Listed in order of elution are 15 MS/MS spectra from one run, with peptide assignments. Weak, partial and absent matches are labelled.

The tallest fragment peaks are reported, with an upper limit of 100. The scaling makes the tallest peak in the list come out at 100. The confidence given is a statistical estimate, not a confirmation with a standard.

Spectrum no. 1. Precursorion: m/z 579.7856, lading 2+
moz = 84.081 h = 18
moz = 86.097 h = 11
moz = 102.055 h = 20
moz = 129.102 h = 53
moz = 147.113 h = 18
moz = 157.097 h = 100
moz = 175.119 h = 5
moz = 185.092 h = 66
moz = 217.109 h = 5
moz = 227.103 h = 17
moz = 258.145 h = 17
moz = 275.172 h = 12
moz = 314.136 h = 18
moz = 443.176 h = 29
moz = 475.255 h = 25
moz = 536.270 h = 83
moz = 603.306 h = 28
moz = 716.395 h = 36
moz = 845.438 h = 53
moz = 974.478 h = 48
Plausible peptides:
1. SPEEIQAEQK, secure
Formula: C48H79N13O20
Error: +0.2 ppm
Cleavages seen: 8 of 9
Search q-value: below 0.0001
Species: Pseudomonas putida
Explained peaks:
| m/z | ion |
|---|---|
| 147.113 | y1 |
| 275.172 | y2 |
| 475.255 | y4 |
| 603.306 | y5 |
| 716.395 | y6 |
| 845.438 | y7 |
| 974.478 | y8 |
| 536.270 | y9++ |
| 185.092 | b2 |
| 314.136 | b3 |
| 443.176 | b4 |
| 129.102 | y1-H2O |
| 258.145 | y2-NH3 |
| 157.097 | a2 |
| 227.103 | internal PE |
| 84.081 | immonium K-NH3 |
| 86.097 | immonium L/I |
| 102.055 | immonium E |

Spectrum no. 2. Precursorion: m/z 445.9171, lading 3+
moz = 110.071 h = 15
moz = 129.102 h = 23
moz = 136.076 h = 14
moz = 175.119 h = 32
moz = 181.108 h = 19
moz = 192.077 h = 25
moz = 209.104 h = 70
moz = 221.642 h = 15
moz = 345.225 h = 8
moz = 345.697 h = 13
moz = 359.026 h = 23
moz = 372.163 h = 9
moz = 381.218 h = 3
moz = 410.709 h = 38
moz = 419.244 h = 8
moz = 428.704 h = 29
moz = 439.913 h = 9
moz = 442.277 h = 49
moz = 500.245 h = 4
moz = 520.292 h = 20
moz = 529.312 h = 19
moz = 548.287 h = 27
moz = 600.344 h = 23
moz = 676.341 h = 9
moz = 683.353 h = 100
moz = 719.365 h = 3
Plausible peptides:
1. QPGDKPLASPAVR, probable
Formula: C58H98N18O18
Error: -0.9 ppm
Cleavages seen: 5 of 12
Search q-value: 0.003
Explained peaks:
| m/z | ion |
|---|---|
| 175.119 | y1 |
| 345.225 | y3 |
| 442.277 | y4 |
| 221.642 | y4++ |
| 529.312 | y5 |
| 600.344 | y6 |
| 719.365 | b7-NH3 |
| 439.913 | precursor-H2O+++ |

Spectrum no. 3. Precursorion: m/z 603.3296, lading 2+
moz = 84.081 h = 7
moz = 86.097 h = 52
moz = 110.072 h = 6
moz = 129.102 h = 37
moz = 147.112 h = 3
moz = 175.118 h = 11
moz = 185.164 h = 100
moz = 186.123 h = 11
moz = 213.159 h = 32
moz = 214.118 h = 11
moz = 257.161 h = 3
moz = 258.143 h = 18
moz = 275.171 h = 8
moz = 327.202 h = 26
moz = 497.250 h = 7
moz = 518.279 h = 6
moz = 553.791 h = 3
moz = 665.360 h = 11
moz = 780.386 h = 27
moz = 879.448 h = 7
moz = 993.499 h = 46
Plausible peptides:
1. VINVDFKDQK, probable
2. VLNVDFKDQK, outside chance
Formula: C54H88N14O17
Error: -0.4 ppm
Cleavages seen: 7 of 9
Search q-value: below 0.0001
Species: Pseudomonas putida
Explained peaks for the first candidate:
| m/z | ion |
|---|---|
| 147.112 | y1 |
| 275.171 | y2 |
| 665.360 | y5 |
| 780.386 | y6 |
| 879.448 | y7 |
| 993.499 | y8 |
| 497.250 | y8++ |
| 553.791 | y9++ |
| 213.159 | b2 |
| 327.202 | b3 |
| 129.102 | y1-H2O |
| 257.161 | y2-H2O |
| 258.143 | y2-NH3 |
| 185.164 | a2 |
| 186.123 | internal NV-CO |
| 214.118 | internal NV |
| 84.081 | immonium K-NH3 |
| 86.097 | immonium L/I |

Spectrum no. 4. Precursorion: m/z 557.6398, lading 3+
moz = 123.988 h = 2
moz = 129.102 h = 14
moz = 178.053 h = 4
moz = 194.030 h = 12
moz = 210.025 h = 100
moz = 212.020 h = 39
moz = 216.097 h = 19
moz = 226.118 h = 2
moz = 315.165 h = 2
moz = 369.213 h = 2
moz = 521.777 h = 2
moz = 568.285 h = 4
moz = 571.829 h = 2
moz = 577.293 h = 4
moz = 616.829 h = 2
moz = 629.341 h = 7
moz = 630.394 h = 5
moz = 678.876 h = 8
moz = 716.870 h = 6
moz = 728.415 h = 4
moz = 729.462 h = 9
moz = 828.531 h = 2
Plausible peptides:
1. TNVVDGQEVVIVRDK, secure
Formula: C71H123N21O25
Error: -1.4 ppm
Cleavages seen: 7 of 14
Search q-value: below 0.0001
Species: Pseudomonas putida
Explained peaks:
| m/z | ion |
|---|---|
| 630.394 | y5 |
| 729.462 | y6 |
| 828.531 | y7 |
| 571.829 | y10++ |
| 629.341 | y11++ |
| 678.876 | y12++ |
| 728.415 | y13++ |
| 216.097 | b2 |
| 315.165 | b3 |
| 129.102 | y1-H2O |

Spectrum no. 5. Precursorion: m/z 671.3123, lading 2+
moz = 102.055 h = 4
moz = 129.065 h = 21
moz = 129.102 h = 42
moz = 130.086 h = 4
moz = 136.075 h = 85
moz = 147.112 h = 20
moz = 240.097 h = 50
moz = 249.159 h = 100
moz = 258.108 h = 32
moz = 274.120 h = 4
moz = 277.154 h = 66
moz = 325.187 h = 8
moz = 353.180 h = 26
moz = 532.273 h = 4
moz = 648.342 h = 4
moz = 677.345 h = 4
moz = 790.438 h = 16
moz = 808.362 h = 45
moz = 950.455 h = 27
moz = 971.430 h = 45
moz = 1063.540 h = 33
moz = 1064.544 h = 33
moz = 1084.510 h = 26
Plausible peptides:
1. EQLYC[Carbamidomethyl]EC[Carbamidomethyl]LVK, secure
Formula: C57H92N14O19S2
Error: -0.3 ppm
Cleavages seen: 5 of 9
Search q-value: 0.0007
Species: Pseudomonas putida
Explained peaks:
| m/z | ion |
|---|---|
| 147.112 | y1 |
| 648.342 | y5 |
| 808.362 | y6 |
| 971.430 | y7 |
| 1084.510 | y8 |
| 258.108 | b2 |
| 129.102 | y1-H2O |
| 130.086 | y1-NH3 |
| 240.097 | b2-H2O |
| 353.180 | b3-H2O |
| 102.055 | a1 |
| 249.159 | internal LY-CO |
| 274.120 | internal C[Carbamidomethyl]L |
| 277.154 | internal LY |
| 136.075 | immonium Y |

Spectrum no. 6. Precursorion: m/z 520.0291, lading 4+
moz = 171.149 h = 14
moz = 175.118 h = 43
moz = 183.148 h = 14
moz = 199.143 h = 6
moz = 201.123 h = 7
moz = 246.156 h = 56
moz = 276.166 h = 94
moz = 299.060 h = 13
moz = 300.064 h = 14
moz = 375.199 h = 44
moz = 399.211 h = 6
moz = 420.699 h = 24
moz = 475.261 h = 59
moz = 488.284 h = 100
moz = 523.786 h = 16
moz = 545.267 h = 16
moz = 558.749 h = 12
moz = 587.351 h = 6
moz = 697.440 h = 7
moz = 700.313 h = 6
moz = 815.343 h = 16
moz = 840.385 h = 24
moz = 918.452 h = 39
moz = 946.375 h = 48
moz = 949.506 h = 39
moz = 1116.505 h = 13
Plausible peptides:
1. KLHELAEQPISDEVLEAR, probable
Formula: C90H149N25O31
Error: +1.0 ppm
Cleavages seen: 8 of 17
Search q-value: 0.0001
Species: Pseudomonas putida
Explained peaks:
| m/z | ion |
|---|---|
| 175.118 | y1 |
| 246.156 | y2 |
| 375.199 | y3 |
| 488.284 | y4 |
| 587.351 | y5 |
| 918.452 | y8 |
| 949.506 | b8 |
| 475.261 | b8++ |
| 523.786 | b9++ |
| 201.123 | internal IS |

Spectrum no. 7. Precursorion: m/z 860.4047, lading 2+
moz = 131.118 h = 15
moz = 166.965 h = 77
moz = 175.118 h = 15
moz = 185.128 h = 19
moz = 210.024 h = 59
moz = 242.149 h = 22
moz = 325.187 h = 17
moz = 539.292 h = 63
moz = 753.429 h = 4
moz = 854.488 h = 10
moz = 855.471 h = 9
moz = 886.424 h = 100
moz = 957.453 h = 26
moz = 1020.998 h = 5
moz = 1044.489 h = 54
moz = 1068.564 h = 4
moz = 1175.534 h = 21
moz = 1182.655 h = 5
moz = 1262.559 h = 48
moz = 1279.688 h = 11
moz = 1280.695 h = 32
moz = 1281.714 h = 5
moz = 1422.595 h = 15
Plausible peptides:
1. LALC[Carbamidomethyl]SMSAPIEQEDR, secure
Formula: C70H118N20O26S2
Error: -1.1 ppm
Cleavages seen: 8 of 14
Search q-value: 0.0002
Species: Pseudomonas putida
Explained peaks:
| m/z | ion |
|---|---|
| 175.118 | y1 |
| 886.424 | y7 |
| 957.453 | y8 |
| 1044.489 | y9 |
| 1175.534 | y10 |
| 1262.559 | y11 |
| 1422.595 | y12 |
| 185.128 | b2 |

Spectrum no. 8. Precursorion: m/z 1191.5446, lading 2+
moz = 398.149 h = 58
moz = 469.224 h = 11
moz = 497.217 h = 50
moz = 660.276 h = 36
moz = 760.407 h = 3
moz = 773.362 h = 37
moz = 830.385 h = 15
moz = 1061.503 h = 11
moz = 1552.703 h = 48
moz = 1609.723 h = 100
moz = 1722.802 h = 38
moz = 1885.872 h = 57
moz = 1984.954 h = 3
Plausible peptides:
1. MEHVYLGPSYSNEDVIAAC[Carbamidomethyl]AR, probable
Formula: C102H156N28O34S2
Error: -1.4 ppm
Cleavages seen: 7 of 20
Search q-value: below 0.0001
Species: Pseudomonas putida
Explained peaks:
| m/z | ion |
|---|---|
| 760.407 | y7 |
| 1552.703 | y14 |
| 1609.723 | y15 |
| 1722.802 | y16 |
| 1885.872 | y17 |
| 1984.954 | y18 |
| 1061.503 | y19++ |
| 398.149 | b3 |
| 497.217 | b4 |
| 660.276 | b5 |
| 773.362 | b6 |
| 830.385 | b7 |
| 469.224 | a4 |

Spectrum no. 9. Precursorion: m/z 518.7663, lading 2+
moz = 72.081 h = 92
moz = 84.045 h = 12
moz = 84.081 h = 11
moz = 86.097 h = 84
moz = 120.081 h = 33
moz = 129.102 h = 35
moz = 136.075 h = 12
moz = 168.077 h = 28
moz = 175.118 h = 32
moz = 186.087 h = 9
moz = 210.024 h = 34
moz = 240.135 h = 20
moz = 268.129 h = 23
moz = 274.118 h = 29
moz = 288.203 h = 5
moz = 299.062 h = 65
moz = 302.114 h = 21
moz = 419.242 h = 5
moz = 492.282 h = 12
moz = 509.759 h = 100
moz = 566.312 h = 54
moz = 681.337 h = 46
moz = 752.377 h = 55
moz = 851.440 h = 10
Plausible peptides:
1. QGVADFMLR, secure
Formula: C45H73N13O13S
Error: +0.9 ppm
Cleavages seen: 7 of 8
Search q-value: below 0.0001
Species: Pseudomonas putida
Explained peaks:
| m/z | ion |
|---|---|
| 175.118 | y1 |
| 288.203 | y2 |
| 419.242 | y3 |
| 566.312 | y4 |
| 681.337 | y5 |
| 752.377 | y6 |
| 851.440 | y7 |
| 186.087 | b2 |
| 168.077 | b2-H2O |
| 268.129 | b3-NH3 |
| 509.759 | precursor-H2O++ |
| 72.081 | immonium V |
| 84.045 | immonium Q-NH3 |
| 86.097 | immonium L/I |
| 120.081 | immonium F |

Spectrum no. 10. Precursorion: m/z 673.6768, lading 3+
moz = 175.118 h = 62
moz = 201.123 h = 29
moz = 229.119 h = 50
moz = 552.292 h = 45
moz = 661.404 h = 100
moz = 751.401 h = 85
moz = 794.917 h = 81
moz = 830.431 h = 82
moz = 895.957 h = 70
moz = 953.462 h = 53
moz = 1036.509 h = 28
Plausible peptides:
1. IDMASPNMNLRDPILYR, probable
Formula: C87H143N25O26S2
Error: +0.4 ppm
Cleavages seen: 7 of 16
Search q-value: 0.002
Species: Pseudomonas putida
Explained peaks:
| m/z | ion |
|---|---|
| 175.118 | y1 |
| 661.404 | y5 |
| 751.401 | y12++ |
| 794.917 | y13++ |
| 830.431 | y14++ |
| 895.957 | y15++ |
| 953.462 | y16++ |
| 229.119 | b2 |
| 201.123 | a2 |

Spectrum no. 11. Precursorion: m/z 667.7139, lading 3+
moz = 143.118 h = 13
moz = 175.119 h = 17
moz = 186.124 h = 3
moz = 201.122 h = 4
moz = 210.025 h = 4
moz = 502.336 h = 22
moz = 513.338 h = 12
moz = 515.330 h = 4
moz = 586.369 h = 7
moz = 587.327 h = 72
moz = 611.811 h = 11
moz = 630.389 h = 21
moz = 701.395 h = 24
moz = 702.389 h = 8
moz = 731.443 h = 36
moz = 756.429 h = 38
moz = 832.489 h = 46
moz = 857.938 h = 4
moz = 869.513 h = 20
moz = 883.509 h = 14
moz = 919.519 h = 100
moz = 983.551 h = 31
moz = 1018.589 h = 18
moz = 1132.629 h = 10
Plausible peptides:
1. KASLIENINVSTTQTLLR, secure
Formula: C86H153N25O29
Error: -3.4 ppm
Cleavages seen: 10 of 17
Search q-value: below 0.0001
Species: Pseudomonas putida
Explained peaks:
| m/z | ion |
|---|---|
| 175.119 | y1 |
| 502.336 | y4 |
| 630.389 | y5 |
| 731.443 | y6 |
| 832.489 | y7 |
| 919.519 | y8 |
| 1018.589 | y9 |
| 1132.629 | y10 |
| 513.338 | b5 |
| 756.429 | b7 |
| 869.513 | b8 |
| 983.551 | b9 |
| 201.122 | internal SL |

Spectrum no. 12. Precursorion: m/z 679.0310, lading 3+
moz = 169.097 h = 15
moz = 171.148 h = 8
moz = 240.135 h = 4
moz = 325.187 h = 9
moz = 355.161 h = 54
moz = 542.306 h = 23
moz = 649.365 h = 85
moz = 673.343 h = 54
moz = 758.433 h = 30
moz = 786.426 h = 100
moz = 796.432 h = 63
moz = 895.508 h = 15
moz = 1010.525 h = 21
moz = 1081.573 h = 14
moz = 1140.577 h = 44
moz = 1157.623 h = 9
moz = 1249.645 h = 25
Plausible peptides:
1. RSVQAMLPAADVFPYTIR, probable
Formula: C92H147N25O25S
Error: -0.4 ppm
Cleavages seen: 8 of 17
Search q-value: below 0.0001
Species: Pseudomonas putida
Explained peaks:
| m/z | ion |
|---|---|
| 649.365 | y5 |
| 325.187 | y5++ |
| 796.432 | y6 |
| 895.508 | y7 |
| 1010.525 | y8 |
| 1081.573 | y9 |
| 1249.645 | y11 |
| 542.306 | b5 |
| 673.343 | b6 |
| 786.426 | b7 |
| 1140.577 | b11 |
| 758.433 | a7 |
| 169.097 | internal PA |
| 240.135 | internal PAA |
| 355.161 | internal PAAD |

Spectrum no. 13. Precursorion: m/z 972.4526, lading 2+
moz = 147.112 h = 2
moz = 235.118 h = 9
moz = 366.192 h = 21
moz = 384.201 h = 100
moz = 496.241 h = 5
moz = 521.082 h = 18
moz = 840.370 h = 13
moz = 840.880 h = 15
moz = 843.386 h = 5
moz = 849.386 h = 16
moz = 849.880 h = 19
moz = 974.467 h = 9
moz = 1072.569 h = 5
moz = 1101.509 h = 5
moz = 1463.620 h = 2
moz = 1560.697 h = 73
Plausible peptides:
1. FVHPDTFAWFAEEGYK, probable
Formula: C95H122N20O25
Error: +0.8 ppm
Cleavages seen: 5 of 15
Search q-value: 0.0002
Species: Pseudomonas putida
Explained peaks:
| m/z | ion |
|---|---|
| 147.112 | y1 |
| 496.241 | y4 |
| 843.386 | y7 |
| 1560.697 | y13 |
| 849.386 | y14++ |
| 384.201 | b3 |
| 1101.509 | b9 |
| 840.370 | y14-H2O++ |
| 840.880 | y14-NH3++ |
| 366.192 | b3-H2O |
| 235.118 | internal HP |
| 849.880 | y14++ M+1 |

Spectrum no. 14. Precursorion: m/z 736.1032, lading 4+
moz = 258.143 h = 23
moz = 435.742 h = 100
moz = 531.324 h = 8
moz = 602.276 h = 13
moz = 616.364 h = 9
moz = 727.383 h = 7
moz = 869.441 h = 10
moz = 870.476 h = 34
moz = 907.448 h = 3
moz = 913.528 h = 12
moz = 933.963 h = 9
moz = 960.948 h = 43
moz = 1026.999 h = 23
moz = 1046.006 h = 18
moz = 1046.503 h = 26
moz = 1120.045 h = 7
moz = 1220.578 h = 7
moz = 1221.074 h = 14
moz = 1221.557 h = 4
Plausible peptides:
1. SVALMSDFGIGANIDDKHYFGVNWER, uncertain
Explained peaks:
| m/z | ion |
|---|---|
| 907.448 | y7 |
| 960.948 | y16++ |
| 1046.006 | y18++ |
| 1220.578 | y21++ |
| 258.143 | b3 |
| 1120.045 | b21++ |
| 1046.503 | y18++ M+1 |
| 1221.074 | y21++ M+1 |

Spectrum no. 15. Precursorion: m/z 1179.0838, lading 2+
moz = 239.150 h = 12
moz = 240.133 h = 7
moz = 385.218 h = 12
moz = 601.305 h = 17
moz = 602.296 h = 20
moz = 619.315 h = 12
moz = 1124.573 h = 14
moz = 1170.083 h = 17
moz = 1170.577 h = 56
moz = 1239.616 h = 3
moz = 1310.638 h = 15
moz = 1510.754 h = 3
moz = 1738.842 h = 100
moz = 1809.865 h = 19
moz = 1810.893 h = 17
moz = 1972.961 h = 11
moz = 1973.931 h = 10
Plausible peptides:
1. QKQYAPMSIADMALSLYAAER, probable
Formula: C103H165N27O32S2
Error: -1.1 ppm
Cleavages seen: 7 of 20
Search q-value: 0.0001
Species: Pseudomonas putida
Explained peaks:
| m/z | ion |
|---|---|
| 1124.573 | y10 |
| 1239.616 | y11 |
| 1310.638 | y12 |
| 1510.754 | y14 |
| 1738.842 | y16 |
| 1809.865 | y17 |
| 1972.961 | y18 |
| 385.218 | b3 |
| 619.315 | b5 |
| 239.150 | b2-H2O |
| 240.133 | b2-NH3 |
| 601.305 | b5-H2O |
| 602.296 | b5-NH3 |
| 1170.083 | precursor-H2O++ |
| 1170.577 | precursor-NH3++ |

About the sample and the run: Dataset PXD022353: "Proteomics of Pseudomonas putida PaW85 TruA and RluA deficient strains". The biological source of the sample is Pseudomonas putida KT2440. Cells grown in M9 glucose + casamino acids to mid-log (OD580 ~1.0); whole-cell proteome trypsin digested; label-free LC-MS/MS on Agilent 1200 nanoLC with LTQ Orbitrap XL; MaxQuant/Perseus quantification. Recorded for this sample: strain: PaW85 (KT2440 isogenic); material: whole cells; genotype: rluA deletion; medium: M9 glucose + casamino acids; time: mid-log phase. Enzyme used for proteolysis: trypsin. The instrument was LTQ Orbitrap XL.